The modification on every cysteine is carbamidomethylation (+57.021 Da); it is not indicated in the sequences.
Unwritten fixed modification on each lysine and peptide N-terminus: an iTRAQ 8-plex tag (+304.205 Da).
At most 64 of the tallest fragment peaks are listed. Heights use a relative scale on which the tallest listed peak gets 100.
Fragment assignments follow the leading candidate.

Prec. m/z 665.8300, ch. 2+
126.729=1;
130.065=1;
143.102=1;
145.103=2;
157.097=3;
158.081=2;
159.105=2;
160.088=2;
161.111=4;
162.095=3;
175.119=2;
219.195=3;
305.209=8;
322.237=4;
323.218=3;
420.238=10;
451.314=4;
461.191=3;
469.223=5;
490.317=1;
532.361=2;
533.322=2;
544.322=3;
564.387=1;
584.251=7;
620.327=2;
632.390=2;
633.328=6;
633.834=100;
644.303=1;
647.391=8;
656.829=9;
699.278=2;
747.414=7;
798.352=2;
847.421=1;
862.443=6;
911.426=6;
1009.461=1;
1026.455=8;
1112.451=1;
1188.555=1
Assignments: 175.119 is y1, 305.209 is intact tag, 420.238 is b1, 469.223 is y3, 533.322 is b2, 584.251 is y4, 632.390 is b3, 633.834 is precursor-CH4SO 2+, 656.829 is precursor-H2O 2+, 699.278 is y5, 747.414 is b4, 798.352 is y6, 862.443 is b5, 911.426 is y7
Shortlist:
  DIVDDM(ox)FR (99%)
Modified residues: oxidation on M6; Elemental formula: C50[13C]7H91N14[15N]O19S; Precursor error: -6.5 ppm; Intensity explained: 69%; Bond coverage: 6 of 7; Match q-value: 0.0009; From protein: Non-canonical E2 ubiquitin-conjugating enzyme C-terminal domain-containing protein (PHATR_41811, B5Y5N5); Protein positions: 291-298; Organism: Phaeodactylum tricornutum; Order not shown by the fragments: M6-F7

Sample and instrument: organism=Phaeodactylum tricornutum. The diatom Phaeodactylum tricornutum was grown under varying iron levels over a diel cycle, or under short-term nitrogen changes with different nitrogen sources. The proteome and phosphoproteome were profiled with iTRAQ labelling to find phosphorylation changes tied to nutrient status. Sample conditions: material: cells. Digestion was done with trypsin. Spectrometer: LTQ Orbitrap Velos.